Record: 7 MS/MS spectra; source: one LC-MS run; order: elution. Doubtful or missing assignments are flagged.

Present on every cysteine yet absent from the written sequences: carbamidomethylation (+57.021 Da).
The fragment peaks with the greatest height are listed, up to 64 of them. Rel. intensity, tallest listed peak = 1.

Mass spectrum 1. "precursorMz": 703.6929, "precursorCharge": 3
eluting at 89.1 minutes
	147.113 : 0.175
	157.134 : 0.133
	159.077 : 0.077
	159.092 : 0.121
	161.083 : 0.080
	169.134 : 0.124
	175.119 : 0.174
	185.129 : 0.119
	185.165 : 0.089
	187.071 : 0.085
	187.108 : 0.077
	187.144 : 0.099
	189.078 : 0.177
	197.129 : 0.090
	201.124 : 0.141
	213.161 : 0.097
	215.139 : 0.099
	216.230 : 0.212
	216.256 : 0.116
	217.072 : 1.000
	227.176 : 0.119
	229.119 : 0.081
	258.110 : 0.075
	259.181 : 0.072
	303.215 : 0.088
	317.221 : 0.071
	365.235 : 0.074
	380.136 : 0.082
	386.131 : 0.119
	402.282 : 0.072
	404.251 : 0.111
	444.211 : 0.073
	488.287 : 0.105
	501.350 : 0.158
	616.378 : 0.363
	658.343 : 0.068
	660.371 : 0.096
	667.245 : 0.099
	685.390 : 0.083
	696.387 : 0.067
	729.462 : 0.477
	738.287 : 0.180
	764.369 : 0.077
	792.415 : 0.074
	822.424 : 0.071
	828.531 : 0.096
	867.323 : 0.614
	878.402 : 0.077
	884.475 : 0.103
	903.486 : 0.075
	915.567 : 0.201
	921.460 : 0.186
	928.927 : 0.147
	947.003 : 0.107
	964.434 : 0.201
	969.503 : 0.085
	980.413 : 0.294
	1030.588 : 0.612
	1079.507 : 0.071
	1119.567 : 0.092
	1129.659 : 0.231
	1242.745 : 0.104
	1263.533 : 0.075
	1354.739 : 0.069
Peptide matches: no peptide assigned
Observed mass: 2108.057 Da

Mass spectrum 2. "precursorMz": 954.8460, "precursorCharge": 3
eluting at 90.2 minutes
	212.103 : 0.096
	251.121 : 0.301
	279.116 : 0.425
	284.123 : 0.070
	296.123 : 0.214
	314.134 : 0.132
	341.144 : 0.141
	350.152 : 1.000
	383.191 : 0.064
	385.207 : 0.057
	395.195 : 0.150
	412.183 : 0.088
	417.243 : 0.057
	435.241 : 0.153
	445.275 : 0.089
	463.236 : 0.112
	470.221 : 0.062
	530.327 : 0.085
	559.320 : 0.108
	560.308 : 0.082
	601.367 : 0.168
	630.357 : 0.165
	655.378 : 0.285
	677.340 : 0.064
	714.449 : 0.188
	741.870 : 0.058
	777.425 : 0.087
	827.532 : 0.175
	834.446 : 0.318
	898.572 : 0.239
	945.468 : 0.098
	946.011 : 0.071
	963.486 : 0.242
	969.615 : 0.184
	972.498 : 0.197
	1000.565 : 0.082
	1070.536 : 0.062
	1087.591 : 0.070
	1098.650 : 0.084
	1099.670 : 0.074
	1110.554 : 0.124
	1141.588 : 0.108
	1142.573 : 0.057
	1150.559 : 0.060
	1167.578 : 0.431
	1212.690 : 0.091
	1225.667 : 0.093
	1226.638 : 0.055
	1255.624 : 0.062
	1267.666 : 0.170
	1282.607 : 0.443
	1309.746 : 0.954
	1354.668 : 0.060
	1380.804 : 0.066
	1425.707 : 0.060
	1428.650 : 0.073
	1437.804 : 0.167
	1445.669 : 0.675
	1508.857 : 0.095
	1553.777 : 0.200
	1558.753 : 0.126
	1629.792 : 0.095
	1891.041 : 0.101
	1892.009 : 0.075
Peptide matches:
- DPTVGSSTKVPEGVAGAPNEAALLALIER, probability 99%
Monoisotopic mass: 2861.5135 Da; Protein: RNA-binding protein 47 (Rbm47, Q91WT8); Observed mass: 2861.516 Da
Explained peaks:
	212.103 : 0.096 ?
	251.121 : 0.301 ?
	279.116 : 0.425 ?
	284.123 : 0.070 PEG internal
	296.123 : 0.214 b3-H2O
	314.134 : 0.132 b3
	341.144 : 0.141 PNE internal
	350.152 : 1.000 ?
	383.191 : 0.064 VPEG internal
	385.207 : 0.057 EAAL internal
	395.195 : 0.150 b4-H2O
	412.183 : 0.088 APNE internal
	417.243 : 0.057 y3
	435.241 : 0.153 ?
	445.275 : 0.089 ?
	463.236 : 0.112 ?
	470.221 : 0.062 b5
	530.327 : 0.085 y4
	559.320 : 0.108 ?
	560.308 : 0.082 ?
	601.367 : 0.168 y5
	630.357 : 0.165 ?
	655.378 : 0.285 y12^2
	677.340 : 0.064 ?
	714.449 : 0.188 y6
	741.870 : 0.058 b16^2
	777.425 : 0.087 ?
	827.532 : 0.175 y7
	834.446 : 0.318 ?
	898.572 : 0.239 y8
	945.468 : 0.098 ?
	946.011 : 0.071 y19^2
	963.486 : 0.242 ?
	969.615 : 0.184 y9
	972.498 : 0.197 b10
	1000.565 : 0.082 ?
	1070.536 : 0.062 ?
	1087.591 : 0.070 ?
	1098.650 : 0.084 y10
	1099.670 : 0.074 ?
	1110.554 : 0.124 ?
	1141.588 : 0.108 ?
	1142.573 : 0.057 ?
	1150.559 : 0.060 ?
	1167.578 : 0.431 ?
	1212.690 : 0.091 y11
	1225.667 : 0.093 y25^2
	1226.638 : 0.055 ?
	1255.624 : 0.062 b13
	1267.666 : 0.170 ?
	1282.607 : 0.443 ?
	1309.746 : 0.954 y12
	1354.668 : 0.060 b14
	1380.804 : 0.066 y13
	1425.707 : 0.060 b15
	1428.650 : 0.073 ?
	1437.804 : 0.167 y14
	1445.669 : 0.675 ?
	1508.857 : 0.095 y15
	1553.777 : 0.200 b17
	1558.753 : 0.126 ?
	1629.792 : 0.095 ?
	1891.041 : 0.101 y19
	1892.009 : 0.075 ?

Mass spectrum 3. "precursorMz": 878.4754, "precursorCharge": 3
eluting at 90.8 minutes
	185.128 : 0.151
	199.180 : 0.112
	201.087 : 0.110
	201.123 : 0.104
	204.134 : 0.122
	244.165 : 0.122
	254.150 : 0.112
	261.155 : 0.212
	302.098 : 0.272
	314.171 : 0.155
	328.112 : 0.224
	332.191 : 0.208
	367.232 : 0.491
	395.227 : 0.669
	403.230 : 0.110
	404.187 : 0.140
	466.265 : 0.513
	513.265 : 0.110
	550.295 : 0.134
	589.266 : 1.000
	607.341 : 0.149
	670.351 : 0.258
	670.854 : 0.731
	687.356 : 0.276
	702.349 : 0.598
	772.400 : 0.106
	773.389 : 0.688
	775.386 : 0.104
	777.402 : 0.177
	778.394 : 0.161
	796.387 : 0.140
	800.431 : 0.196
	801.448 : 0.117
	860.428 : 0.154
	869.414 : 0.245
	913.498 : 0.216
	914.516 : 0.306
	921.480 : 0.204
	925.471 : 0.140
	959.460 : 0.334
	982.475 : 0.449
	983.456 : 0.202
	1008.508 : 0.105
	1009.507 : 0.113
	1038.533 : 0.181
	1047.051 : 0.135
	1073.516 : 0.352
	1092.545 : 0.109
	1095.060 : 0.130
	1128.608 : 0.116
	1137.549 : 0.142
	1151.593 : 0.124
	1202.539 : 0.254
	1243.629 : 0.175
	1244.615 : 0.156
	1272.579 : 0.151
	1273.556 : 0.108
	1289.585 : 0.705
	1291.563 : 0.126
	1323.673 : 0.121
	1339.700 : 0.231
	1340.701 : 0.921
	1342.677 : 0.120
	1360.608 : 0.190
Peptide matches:
- AEIIN(deam)HLADLLTDQREEILLANK, probability 30%
Observed mass: 2632.404 Da
Explained peaks:
	185.128 : 0.151 ?
	199.180 : 0.112 ?
	201.087 : 0.110 b2
	201.123 : 0.104 ?
	204.134 : 0.122 ?
	244.165 : 0.122 ?
	254.150 : 0.112 ?
	261.155 : 0.212 y2
	302.098 : 0.272 ?
	314.171 : 0.155 b3
	328.112 : 0.224 ?
	332.191 : 0.208 y3
	367.232 : 0.491 ?
	395.227 : 0.669 ?
	403.230 : 0.110 ?
	404.187 : 0.140 ?
	466.265 : 0.513 ?
	513.265 : 0.110 ?
	550.295 : 0.134 ?
	589.266 : 1.000 ?
	607.341 : 0.149 y10^2
	670.351 : 0.258 ?
	670.854 : 0.731 ?
	687.356 : 0.276 ?
	702.349 : 0.598 b13-NH3^2
	772.400 : 0.106 ?
	773.389 : 0.688 ?
	775.386 : 0.104 b7-NH3
	777.402 : 0.177 ?
	778.394 : 0.161 ?
	796.387 : 0.140 ?
	800.431 : 0.196 ?
	801.448 : 0.117 ?
	860.428 : 0.154 ?
	869.414 : 0.245 ?
	913.498 : 0.216 ?
	914.516 : 0.306 ?
	921.480 : 0.204 ?
	925.471 : 0.140 ?
	959.460 : 0.334 ?
	982.475 : 0.449 ?
	983.456 : 0.202 ?
	1008.508 : 0.105 ?
	1009.507 : 0.113 ?
	1038.533 : 0.181 b18^2
	1047.051 : 0.135 ?
	1073.516 : 0.352 ?
	1092.545 : 0.109 ?
	1095.060 : 0.130 b19^2
	1128.608 : 0.116 ?
	1137.549 : 0.142 ?
	1151.593 : 0.124 ?
	1202.539 : 0.254 ?
	1243.629 : 0.175 ?
	1244.615 : 0.156 ?
	1272.579 : 0.151 ?
	1273.556 : 0.108 ?
	1289.585 : 0.705 ?
	1291.563 : 0.126 ?
	1323.673 : 0.121 ?
	1339.700 : 0.231 ?
	1340.701 : 0.921 ?
	1342.677 : 0.120 ?
	1360.608 : 0.190 ?

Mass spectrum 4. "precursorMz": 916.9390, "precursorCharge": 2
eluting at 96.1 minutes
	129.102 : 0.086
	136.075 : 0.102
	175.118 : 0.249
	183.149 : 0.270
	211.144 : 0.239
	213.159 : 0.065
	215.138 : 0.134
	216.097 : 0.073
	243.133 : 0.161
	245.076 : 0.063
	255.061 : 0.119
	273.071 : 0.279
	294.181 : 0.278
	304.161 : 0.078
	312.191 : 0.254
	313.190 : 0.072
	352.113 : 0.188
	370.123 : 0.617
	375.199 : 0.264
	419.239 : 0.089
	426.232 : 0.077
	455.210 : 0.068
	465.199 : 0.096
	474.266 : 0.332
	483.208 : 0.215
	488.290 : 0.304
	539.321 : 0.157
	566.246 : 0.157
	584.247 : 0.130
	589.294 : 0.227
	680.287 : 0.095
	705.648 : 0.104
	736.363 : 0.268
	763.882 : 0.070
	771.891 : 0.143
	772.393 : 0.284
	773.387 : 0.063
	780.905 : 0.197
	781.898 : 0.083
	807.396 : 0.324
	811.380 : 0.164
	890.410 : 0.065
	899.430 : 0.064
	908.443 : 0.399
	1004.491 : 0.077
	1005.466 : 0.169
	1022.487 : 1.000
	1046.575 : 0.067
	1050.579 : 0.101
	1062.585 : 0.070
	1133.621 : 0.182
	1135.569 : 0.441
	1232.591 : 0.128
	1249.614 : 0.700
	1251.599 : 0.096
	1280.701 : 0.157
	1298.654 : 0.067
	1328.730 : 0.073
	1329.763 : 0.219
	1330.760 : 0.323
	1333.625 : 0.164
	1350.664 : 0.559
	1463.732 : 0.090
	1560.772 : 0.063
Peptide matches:
- (ac)-DDPLTNLNTAFDVAER, probability 85%
Monoisotopic mass: 1831.8588 Da; Protein: Alpha-actinin-1 (Actn1, Q7TPR4); Observed mass: 1831.863 Da
Explained peaks:
	129.102 : 0.086 ?
	136.075 : 0.102 ?
	175.118 : 0.249 y1
	183.149 : 0.270 PL-CO internal
	211.144 : 0.239 PL internal
	213.159 : 0.065 ?
	215.138 : 0.134 LT internal
	216.097 : 0.073 TN internal
	243.133 : 0.161 ?
	245.076 : 0.063 a2
	255.061 : 0.119 b2-H2O
	273.071 : 0.279 b2
	294.181 : 0.278 PLT-H2O internal
	304.161 : 0.078 y2
	312.191 : 0.254 PLT internal
	313.190 : 0.072 ?
	352.113 : 0.188 b3-H2O
	370.123 : 0.617 b3
	375.199 : 0.264 y3
	419.239 : 0.089 ?
	426.232 : 0.077 PLTN internal
	455.210 : 0.068 a4
	465.199 : 0.096 b4-H2O
	474.266 : 0.332 y4
	483.208 : 0.215 b4
	488.290 : 0.304 ?
	539.321 : 0.157 PLTNL internal
	566.246 : 0.157 b5-H2O
	584.247 : 0.130 ?
	589.294 : 0.227 y5
	680.287 : 0.095 b6-H2O
	705.648 : 0.104 ?
	736.363 : 0.268 y6
	763.882 : 0.070 ?
	771.891 : 0.143 y14-H2O^2
	772.393 : 0.284 y14-NH3^2
	773.387 : 0.063 ?
	780.905 : 0.197 y14^2
	781.898 : 0.083 ?
	807.396 : 0.324 y7
	811.380 : 0.164 b7
	890.410 : 0.065 ?
	899.430 : 0.064 ?
	908.443 : 0.399 y8
	1004.491 : 0.077 ?
	1005.466 : 0.169 y9-NH3
	1022.487 : 1.000 y9
	1046.575 : 0.067 ?
	1050.579 : 0.101 ?
	1062.585 : 0.070 ?
	1133.621 : 0.182 ?
	1135.569 : 0.441 y10
	1232.591 : 0.128 y11-NH3
	1249.614 : 0.700 y11
	1251.599 : 0.096 ?
	1280.701 : 0.157 ?
	1298.654 : 0.067 ?
	1328.730 : 0.073 ?
	1329.763 : 0.219 ?
	1330.760 : 0.323 ?
	1333.625 : 0.164 y12-NH3
	1350.664 : 0.559 y12
	1463.732 : 0.090 y13
	1560.772 : 0.063 ?

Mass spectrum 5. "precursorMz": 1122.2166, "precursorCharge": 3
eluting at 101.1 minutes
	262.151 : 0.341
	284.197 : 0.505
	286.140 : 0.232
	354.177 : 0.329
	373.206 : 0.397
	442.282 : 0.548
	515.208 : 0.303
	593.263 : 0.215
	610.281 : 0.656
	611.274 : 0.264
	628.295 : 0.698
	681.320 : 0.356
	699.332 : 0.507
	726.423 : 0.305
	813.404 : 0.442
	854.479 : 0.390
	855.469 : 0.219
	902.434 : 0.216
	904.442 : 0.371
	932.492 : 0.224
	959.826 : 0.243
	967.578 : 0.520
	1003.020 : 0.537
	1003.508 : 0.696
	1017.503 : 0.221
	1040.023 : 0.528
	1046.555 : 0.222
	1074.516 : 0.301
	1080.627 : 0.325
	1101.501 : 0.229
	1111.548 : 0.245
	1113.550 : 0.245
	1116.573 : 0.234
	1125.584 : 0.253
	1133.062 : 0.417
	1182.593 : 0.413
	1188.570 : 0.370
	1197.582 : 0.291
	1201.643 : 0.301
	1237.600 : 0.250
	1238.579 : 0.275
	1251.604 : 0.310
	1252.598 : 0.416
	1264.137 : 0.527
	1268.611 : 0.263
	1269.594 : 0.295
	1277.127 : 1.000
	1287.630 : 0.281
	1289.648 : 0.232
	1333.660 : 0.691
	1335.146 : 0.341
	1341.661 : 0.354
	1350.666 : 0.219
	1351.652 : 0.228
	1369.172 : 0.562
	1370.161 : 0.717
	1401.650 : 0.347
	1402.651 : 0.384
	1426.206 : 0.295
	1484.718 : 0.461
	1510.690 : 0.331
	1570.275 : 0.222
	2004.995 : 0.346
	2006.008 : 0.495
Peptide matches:
- (ac)-ETGANLAICQWGFDDEANHLLLQNGLPAVR, probability 35%
Observed mass: 3363.628 Da
Explained peaks:
	262.151 : 0.341 ?
	284.197 : 0.505 ?
	286.140 : 0.232 ?
	354.177 : 0.329 ?
	373.206 : 0.397 ?
	442.282 : 0.548 y4
	515.208 : 0.303 b5
	593.263 : 0.215 ?
	610.281 : 0.656 b6-H2O
	611.274 : 0.264 b6-NH3
	628.295 : 0.698 b6
	681.320 : 0.356 b7-H2O
	699.332 : 0.507 b7
	726.423 : 0.305 y7
	813.404 : 0.442 ?
	854.479 : 0.390 y8
	855.469 : 0.219 ?
	902.434 : 0.216 ?
	904.442 : 0.371 ?
	932.492 : 0.224 ?
	959.826 : 0.243 ?
	967.578 : 0.520 y9
	1003.020 : 0.537 y18-NH3^2
	1003.508 : 0.696 ?
	1017.503 : 0.221 ?
	1040.023 : 0.528 y19^2
	1046.555 : 0.222 ?
	1074.516 : 0.301 ?
	1080.627 : 0.325 ?
	1101.501 : 0.229 ?
	1111.548 : 0.245 ?
	1113.550 : 0.245 ?
	1116.573 : 0.234 ?
	1125.584 : 0.253 ?
	1133.062 : 0.417 y20^2
	1182.593 : 0.413 ?
	1188.570 : 0.370 y21-NH3^2
	1197.582 : 0.291 ?
	1201.643 : 0.301 ?
	1237.600 : 0.250 ?
	1238.579 : 0.275 ?
	1251.604 : 0.310 ?
	1252.598 : 0.416 ?
	1264.137 : 0.527 ?
	1268.611 : 0.263 y22-NH3^2
	1269.594 : 0.295 ?
	1277.127 : 1.000 y22^2
	1287.630 : 0.281 ?
	1289.648 : 0.232 ?
	1333.660 : 0.691 y23^2
	1335.146 : 0.341 ?
	1341.661 : 0.354 ?
	1350.666 : 0.219 ?
	1351.652 : 0.228 ?
	1369.172 : 0.562 y24^2
	1370.161 : 0.717 ?
	1401.650 : 0.347 ?
	1402.651 : 0.384 ?
	1426.206 : 0.295 ?
	1484.718 : 0.461 ?
	1510.690 : 0.331 b27^2
	1570.275 : 0.222 ?
	2004.995 : 0.346 y18-NH3
	2006.008 : 0.495 y18-NH3+i

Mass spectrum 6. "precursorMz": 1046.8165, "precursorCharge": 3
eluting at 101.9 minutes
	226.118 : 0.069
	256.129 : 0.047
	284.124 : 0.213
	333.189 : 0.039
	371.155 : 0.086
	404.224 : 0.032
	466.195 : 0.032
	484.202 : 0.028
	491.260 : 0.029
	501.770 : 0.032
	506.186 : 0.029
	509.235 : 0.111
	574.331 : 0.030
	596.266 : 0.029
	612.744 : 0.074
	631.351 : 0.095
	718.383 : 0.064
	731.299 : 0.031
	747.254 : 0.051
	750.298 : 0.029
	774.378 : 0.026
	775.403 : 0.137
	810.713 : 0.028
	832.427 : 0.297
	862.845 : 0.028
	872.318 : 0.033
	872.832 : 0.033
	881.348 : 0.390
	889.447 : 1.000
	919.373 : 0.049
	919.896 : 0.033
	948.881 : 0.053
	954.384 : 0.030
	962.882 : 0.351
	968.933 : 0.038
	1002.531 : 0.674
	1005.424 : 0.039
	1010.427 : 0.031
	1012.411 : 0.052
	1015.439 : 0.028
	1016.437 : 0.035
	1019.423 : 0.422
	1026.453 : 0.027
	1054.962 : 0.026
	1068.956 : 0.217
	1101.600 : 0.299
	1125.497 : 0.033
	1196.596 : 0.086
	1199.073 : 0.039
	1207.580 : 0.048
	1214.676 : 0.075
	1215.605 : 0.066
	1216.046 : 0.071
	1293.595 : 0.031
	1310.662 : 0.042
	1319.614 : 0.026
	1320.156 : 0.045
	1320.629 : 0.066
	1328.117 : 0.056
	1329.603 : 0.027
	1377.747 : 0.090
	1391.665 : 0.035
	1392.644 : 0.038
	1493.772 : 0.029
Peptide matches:
- AS(ph)PGEPQPPAPDTSSFDYLVIGGGSGGLASAR, probability 35%
Observed mass: 3137.428 Da
Explained peaks:
	226.118 : 0.069 PQ internal
	256.129 : 0.047 ?
	284.124 : 0.213 PGE internal
	333.189 : 0.039 y3
	371.155 : 0.086 ?
	404.224 : 0.032 y4
	466.195 : 0.032 ?
	484.202 : 0.028 ?
	491.260 : 0.029 PQPPA internal
	501.770 : 0.032 y12^2
	506.186 : 0.029 ?
	509.235 : 0.111 PGEPQ internal
	574.331 : 0.030 y6
	596.266 : 0.029 ?
	612.744 : 0.074 ?
	631.351 : 0.095 y7
	718.383 : 0.064 y8
	731.299 : 0.031 ?
	747.254 : 0.051 ?
	750.298 : 0.029 ?
	774.378 : 0.026 ?
	775.403 : 0.137 y9
	810.713 : 0.028 ?
	832.427 : 0.297 y10
	862.845 : 0.028 ?
	872.318 : 0.033 ?
	872.832 : 0.033 ?
	881.348 : 0.390 ?
	889.447 : 1.000 y11
	919.373 : 0.049 ?
	919.896 : 0.033 ?
	948.881 : 0.053 ?
	954.384 : 0.030 ?
	962.882 : 0.351 ?
	968.933 : 0.038 ?
	1002.531 : 0.674 y12
	1005.424 : 0.039 ?
	1010.427 : 0.031 ?
	1012.411 : 0.052 b10
	1015.439 : 0.028 ?
	1016.437 : 0.035 ?
	1019.423 : 0.422 ?
	1026.453 : 0.027 ?
	1054.962 : 0.026 ?
	1068.956 : 0.217 ?
	1101.600 : 0.299 y13
	1125.497 : 0.033 ?
	1196.596 : 0.086 y25^2
	1199.073 : 0.039 ?
	1207.580 : 0.048 ?
	1214.676 : 0.075 y14
	1215.605 : 0.066 ?
	1216.046 : 0.071 ?
	1293.595 : 0.031 ?
	1310.662 : 0.042 ?
	1319.614 : 0.026 ?
	1320.156 : 0.045 ?
	1320.629 : 0.066 ?
	1328.117 : 0.056 ?
	1329.603 : 0.027 ?
	1377.747 : 0.090 y15
	1391.665 : 0.035 ?
	1392.644 : 0.038 ?
	1493.772 : 0.029 ?

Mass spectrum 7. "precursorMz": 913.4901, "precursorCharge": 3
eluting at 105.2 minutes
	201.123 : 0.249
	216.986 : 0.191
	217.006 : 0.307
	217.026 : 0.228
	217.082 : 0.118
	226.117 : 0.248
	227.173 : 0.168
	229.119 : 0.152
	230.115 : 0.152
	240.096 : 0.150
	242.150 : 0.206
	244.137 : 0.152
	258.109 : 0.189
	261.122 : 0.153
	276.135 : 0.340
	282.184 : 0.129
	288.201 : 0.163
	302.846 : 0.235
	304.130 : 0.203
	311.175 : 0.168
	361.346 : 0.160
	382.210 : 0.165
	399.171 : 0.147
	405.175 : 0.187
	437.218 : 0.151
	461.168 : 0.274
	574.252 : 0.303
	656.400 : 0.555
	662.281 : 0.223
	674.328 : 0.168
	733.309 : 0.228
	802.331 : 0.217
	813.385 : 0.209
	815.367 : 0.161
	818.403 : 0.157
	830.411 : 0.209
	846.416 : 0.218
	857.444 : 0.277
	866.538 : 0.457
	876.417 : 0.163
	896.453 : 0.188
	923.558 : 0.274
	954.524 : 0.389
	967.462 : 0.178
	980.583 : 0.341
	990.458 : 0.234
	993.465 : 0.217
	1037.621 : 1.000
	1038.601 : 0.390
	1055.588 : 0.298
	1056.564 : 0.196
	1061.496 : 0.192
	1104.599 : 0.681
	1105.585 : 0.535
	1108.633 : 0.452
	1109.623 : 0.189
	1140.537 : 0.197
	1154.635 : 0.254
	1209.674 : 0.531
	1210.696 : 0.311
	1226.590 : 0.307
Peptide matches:
- (+26)-NYTQEASLGALQNLTAGGGPIPTLVAR, probability 80%
Observed mass: 2737.448 Da
Explained peaks:
	201.123 : 0.249 ?
	216.986 : 0.191 ?
	217.006 : 0.307 ?
	217.026 : 0.228 ?
	217.082 : 0.118 ?
	226.117 : 0.248 ?
	227.173 : 0.168 ?
	229.119 : 0.152 ?
	230.115 : 0.152 ?
	240.096 : 0.150 ?
	242.150 : 0.206 LGA internal
	244.137 : 0.152 ?
	258.109 : 0.189 ?
	261.122 : 0.153 ?
	276.135 : 0.340 a2
	282.184 : 0.129 ?
	288.201 : 0.163 ?
	302.846 : 0.235 ?
	304.130 : 0.203 b2
	311.175 : 0.168 ?
	361.346 : 0.160 ?
	382.210 : 0.165 ?
	399.171 : 0.147 ?
	405.175 : 0.187 b3
	437.218 : 0.151 ?
	461.168 : 0.274 ?
	574.252 : 0.303 ?
	656.400 : 0.555 y6
	662.281 : 0.223 b5
	674.328 : 0.168 ?
	733.309 : 0.228 b6
	802.331 : 0.217 b7-H2O
	813.385 : 0.209 ?
	815.367 : 0.161 ?
	818.403 : 0.157 ?
	830.411 : 0.209 ?
	846.416 : 0.218 ?
	857.444 : 0.277 ?
	866.538 : 0.457 y8
	876.417 : 0.163 ?
	896.453 : 0.188 ?
	923.558 : 0.274 y9
	954.524 : 0.389 ?
	967.462 : 0.178 ?
	980.583 : 0.341 y10
	990.458 : 0.234 b9
	993.465 : 0.217 ?
	1037.621 : 1.000 y11
	1038.601 : 0.390 ?
	1055.588 : 0.298 ?
	1056.564 : 0.196 ?
	1061.496 : 0.192 b10
	1104.599 : 0.681 ?
	1105.585 : 0.535 ?
	1108.633 : 0.452 y12
	1109.623 : 0.189 ?
	1140.537 : 0.197 ?
	1154.635 : 0.254 ?
	1209.674 : 0.531 y13
	1210.696 : 0.311 ?
	1226.590 : 0.307 ?

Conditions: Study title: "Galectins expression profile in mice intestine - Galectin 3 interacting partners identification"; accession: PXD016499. The specimen is from Mus musculus. The sample: strain: C57BL/6; material: jejunum enterocytes. Proteins were subjected to digestion with trypsin. Ions fragmented via HCD.